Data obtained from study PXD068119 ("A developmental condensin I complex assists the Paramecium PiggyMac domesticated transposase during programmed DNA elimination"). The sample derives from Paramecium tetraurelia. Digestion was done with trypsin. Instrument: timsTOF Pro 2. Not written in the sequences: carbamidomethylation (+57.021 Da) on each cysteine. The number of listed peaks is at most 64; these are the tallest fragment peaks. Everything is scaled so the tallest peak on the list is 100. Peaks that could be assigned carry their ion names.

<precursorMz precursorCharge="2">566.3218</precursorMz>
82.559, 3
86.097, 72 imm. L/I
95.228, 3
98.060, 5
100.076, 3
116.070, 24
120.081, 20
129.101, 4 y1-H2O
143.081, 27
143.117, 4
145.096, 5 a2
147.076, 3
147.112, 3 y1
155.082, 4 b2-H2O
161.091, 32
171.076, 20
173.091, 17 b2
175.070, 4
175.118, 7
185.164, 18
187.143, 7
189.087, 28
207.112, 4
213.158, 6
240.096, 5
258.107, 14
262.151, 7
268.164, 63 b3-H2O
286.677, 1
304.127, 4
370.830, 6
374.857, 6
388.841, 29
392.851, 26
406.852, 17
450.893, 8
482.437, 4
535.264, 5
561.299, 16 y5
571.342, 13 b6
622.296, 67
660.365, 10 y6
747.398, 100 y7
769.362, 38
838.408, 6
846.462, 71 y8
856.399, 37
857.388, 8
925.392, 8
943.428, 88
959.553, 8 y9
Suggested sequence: ATIVSVNNSVK [near certain]
Mods: none | Monoisotopic mass: 1130.6295 Da | Precursor error: -0.4 ppm | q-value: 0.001 | Observed mass: 1130.629 Da | Stretches of unproven order: A1-T2, N7-V10